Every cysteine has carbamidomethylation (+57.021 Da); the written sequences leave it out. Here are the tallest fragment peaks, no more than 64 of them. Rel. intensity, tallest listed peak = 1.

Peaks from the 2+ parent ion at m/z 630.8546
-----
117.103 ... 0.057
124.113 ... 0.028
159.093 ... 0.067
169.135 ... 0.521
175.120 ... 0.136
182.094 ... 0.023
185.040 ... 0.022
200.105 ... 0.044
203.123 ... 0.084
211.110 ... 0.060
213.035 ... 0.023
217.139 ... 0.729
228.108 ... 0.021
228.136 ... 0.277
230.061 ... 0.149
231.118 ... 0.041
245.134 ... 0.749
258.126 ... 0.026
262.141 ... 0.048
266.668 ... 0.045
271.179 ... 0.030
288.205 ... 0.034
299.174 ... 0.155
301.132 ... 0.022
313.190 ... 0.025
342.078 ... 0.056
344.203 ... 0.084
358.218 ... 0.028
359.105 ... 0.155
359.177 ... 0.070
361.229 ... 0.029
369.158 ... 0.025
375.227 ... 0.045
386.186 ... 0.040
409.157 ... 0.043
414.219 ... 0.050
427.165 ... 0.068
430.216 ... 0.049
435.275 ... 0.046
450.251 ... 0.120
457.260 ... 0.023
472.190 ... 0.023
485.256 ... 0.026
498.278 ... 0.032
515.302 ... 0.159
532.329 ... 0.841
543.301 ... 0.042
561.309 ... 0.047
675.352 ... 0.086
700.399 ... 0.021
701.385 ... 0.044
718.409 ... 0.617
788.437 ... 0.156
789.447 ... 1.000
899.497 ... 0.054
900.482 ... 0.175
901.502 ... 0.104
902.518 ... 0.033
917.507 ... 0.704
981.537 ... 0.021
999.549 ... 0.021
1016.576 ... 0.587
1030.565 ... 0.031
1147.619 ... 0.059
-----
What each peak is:
y1 +R: 175.120
y2 +L: 288.205
y3 +F: 435.275
y4 +P: 532.329
y5 +W: 718.409
y6 +A: 789.447
y7 +Q: 917.507
y8 +V: 1016.576
y9 +M: 1147.619
b2 +LM: 245.134
b3 +V: 344.203
b5 +QA: 543.301
y2-NH3: 271.179
y4-NH3: 515.302
y5-NH3: 701.385
y7-NH3: 900.482
y8-NH3: 999.549
a2: 217.139
QA internal: 200.105
MV-CO internal: 203.123
VQ internal: 228.136
MV internal: 231.118
AW internal: 258.126
VQA internal: 299.174
PFL internal: 358.218
MVQ internal: 359.177
QAW internal: 386.186
MVQA internal: 430.216
VQAW internal: 485.256
imm W: 159.093
Best candidate: LMVQAWPFLR
P(correct): 99%
Mods: none
Formula: C61H93N15O12S
Mass error: +7.7 ppm
Explained intensity: 75%
Backbone bonds with an ion: 9 of 9
Observed mass: 1259.695 Da

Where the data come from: The sample comes from Homo sapiens. Peptides were generated by digestion with trypsin. The spectra were recorded with HCD fragmentation.